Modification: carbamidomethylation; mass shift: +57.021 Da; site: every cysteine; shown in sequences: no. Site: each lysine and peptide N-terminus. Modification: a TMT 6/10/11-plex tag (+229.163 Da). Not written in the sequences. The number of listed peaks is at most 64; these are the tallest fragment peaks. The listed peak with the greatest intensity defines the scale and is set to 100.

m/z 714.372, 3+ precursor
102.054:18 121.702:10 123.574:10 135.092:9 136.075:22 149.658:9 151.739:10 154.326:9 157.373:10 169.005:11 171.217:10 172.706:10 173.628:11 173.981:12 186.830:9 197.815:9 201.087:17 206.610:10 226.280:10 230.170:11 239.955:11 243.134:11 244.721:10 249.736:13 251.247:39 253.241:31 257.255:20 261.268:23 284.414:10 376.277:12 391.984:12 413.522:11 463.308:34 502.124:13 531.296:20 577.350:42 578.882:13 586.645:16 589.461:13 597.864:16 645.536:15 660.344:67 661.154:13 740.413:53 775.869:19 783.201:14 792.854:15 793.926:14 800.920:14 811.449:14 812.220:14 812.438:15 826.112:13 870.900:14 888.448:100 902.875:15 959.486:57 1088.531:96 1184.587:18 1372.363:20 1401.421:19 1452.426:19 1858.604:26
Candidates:
* TAEELDAELEAYNSK	99%
Elemental formula: C87[13C]8H151N19[15N]2O34; Calculated monoisotopic mass: 2140.0941 Da; Intensity explained: 46%; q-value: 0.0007; Organism: Mytilus galloprovincialis; Observed mass: 2140.094 Da; Residues the ladder does not order: T1-E3, L5-D6, L9-E10
What each peak is: 888.448 -> b6; 1088.531 -> b8; 660.344 -> b4; 959.486 -> b7; 740.413 -> y4; 577.350 -> y3; 463.308 -> y2; 136.075 -> imm Y; 531.296 -> b3; 102.054 -> imm E; 201.087 -> internal-AE; 811.449 -> y5; 376.277 -> y1; 243.134 -> internal-EL; 230.170 -> cleaved tag

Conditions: The biological source of the sample is Mytilus galloprovincialis. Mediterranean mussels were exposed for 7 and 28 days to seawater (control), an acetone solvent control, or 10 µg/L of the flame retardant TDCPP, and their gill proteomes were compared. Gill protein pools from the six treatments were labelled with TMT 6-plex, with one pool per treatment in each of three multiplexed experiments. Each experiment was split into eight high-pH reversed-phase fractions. Sample details: run type: fraction series; material: gills; mixed conditions: control, solvent control (acetone) and TDCPP 10 µg/L at 7 and 28 days; extract: high pH reversed-phase peptide fraction; fraction: fraction 1. The protease here was trypsin. The mass spectrometer used for acquisition was LTQ Orbitrap Elite.